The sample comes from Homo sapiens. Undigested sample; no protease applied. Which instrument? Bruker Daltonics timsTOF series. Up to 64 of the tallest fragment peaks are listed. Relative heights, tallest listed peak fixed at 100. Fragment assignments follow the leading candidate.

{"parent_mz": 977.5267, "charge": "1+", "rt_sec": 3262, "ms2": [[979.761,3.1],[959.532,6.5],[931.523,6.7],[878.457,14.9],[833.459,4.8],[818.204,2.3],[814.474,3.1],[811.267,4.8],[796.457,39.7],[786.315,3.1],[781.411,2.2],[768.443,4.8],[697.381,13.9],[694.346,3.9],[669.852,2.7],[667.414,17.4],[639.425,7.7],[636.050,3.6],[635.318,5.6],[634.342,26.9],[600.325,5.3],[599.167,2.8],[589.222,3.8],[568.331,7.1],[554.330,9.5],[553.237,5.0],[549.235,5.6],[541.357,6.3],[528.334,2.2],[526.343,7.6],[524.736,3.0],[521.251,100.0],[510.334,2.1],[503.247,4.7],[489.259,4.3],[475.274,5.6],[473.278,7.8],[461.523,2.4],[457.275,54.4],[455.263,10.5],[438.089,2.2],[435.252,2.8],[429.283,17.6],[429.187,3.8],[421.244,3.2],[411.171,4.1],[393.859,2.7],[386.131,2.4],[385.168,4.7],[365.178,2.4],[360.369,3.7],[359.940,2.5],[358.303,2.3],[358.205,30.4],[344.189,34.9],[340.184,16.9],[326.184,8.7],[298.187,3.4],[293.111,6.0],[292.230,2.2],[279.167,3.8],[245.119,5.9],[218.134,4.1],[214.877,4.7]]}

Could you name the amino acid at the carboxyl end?
Tyrosine (Y)

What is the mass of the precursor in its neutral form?
976.519 Da; that is (m/z − 1.00728) times 1.

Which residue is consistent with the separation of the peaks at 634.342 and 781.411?
The gap is 147.069, which matches phenylalanine (F), residue mass 147.068.

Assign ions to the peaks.
293.111 y2-H2O+, 340.184 PLE internal, 344.189 b3+, 358.205 PFL internal, 429.283 a4+, 455.263 PFLP internal, 457.275 b4+, 503.247 y4-H2O+, 521.251 y4+, 526.343 a5+, 554.330 b5+, 634.342 y5+, 639.425 a6+, 667.414 b6+, 697.381 PFLPLE internal, 781.411 y6+, 796.457 b7+, 878.457 y7+, 959.532 prec-H2O+

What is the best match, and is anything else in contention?
- VPFLPLEY (99%)

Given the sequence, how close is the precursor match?
Using the theoretical m/z of 977.5342, one obtains an error of -7.7 ppm.

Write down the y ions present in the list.
y4, y5, y6 and y7.

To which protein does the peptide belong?
Torsin-1A (TOR1A, O14656), residues 267 to 274.

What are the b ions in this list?
b3, b4, b5, b6 and b7.